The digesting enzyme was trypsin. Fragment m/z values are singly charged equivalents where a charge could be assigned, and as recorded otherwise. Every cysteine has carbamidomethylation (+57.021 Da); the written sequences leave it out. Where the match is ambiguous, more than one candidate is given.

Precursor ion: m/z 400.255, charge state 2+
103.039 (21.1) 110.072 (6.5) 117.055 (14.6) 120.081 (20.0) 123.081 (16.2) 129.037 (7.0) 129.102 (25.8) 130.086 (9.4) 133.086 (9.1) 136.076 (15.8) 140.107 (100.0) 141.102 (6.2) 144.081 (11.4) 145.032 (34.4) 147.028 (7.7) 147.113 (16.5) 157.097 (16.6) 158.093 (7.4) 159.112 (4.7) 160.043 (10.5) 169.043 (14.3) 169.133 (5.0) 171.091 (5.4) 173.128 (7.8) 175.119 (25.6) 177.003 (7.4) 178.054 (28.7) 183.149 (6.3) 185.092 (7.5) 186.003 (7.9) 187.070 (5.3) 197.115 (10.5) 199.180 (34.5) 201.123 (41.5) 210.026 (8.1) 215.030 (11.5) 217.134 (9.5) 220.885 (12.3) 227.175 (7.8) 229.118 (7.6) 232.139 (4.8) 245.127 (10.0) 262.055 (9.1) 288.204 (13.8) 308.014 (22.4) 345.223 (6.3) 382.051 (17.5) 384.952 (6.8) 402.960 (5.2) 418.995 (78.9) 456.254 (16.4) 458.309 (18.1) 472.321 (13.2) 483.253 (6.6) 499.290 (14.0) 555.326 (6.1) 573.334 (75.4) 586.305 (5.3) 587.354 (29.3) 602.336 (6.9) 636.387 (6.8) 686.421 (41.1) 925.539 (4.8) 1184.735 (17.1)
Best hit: LIDLLGR
Match probability: 0.55
Close rivals: LLDIVAR (0.30); other (0.15)
Peak assignments, assuming the first: 175.119 = y(1) | 232.139 = y(2) | 345.223 = y(3) | 458.309 = y(4) | 573.334 = y(5) | 686.421 = y(6) | 227.175 = b(2) | 158.093 = y(1)-NH3 | 555.326 = y(5)-H2O | 199.180 = a(2)